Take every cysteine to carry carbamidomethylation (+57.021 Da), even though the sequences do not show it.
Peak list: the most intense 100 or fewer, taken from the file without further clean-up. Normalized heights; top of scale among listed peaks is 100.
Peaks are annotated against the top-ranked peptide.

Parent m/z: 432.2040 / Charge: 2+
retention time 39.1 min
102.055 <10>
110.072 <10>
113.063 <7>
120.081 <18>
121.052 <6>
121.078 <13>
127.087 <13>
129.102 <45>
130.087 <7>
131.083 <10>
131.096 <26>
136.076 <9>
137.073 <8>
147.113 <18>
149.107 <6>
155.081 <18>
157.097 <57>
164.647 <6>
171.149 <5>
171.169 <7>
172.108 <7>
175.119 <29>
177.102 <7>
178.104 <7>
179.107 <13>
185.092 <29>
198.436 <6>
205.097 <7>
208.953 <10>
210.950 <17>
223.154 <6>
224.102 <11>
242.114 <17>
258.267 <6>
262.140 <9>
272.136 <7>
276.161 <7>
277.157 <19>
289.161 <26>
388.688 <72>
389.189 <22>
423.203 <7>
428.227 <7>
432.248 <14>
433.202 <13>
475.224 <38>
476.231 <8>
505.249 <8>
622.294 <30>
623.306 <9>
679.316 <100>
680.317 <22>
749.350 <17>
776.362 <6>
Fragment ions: 175.119 y1 | 289.161 y2 | 475.224 y4 | 622.294 y5 | 679.316 y6 | 776.362 y7 | 388.688 y7 2+ | 185.092 b2 | 242.114 b3 | 272.136 y2-NH3 | 224.102 b3-H2O | 157.097 a2 | 423.203 parent-H2O 2+ | 127.087 internal-PG-CO | 155.081 internal-PG | 177.102 internal-GF-CO | 205.097 internal-GF | 102.055 immonium E | 120.081 immonium F | 389.189 y7 2+ iso1 | 476.231 y4 iso1 | 680.317 y6 iso1
Interpretation: SPGFGENR
Est. probability: 99%
Lower-ranked matches: n/a
Chemical formula: C36H54N12O13; Calculated monoisotopic mass: 862.3933 Da; Mass error: +0.1 ppm; Cleavages seen: 6 of 7; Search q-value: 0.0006; Protein match: Uncharacterized protein (LOC112277874, A9T1C2); Residues: 308-315; Observed mass: 862.393 Da; Order not fixed by the main ion series: G5-E6

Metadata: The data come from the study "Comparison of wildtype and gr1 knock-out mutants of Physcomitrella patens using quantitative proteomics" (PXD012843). The biological source of the sample is Physcomitrium patens. Experimental condition: material: protonema; treatment: low light; mixed genotypes: wild type background (plastid roGFP2 sensor line) and gr1 knockout. Proteolysis was carried out with trypsin. Run on Q Exactive, fragmented with HCD.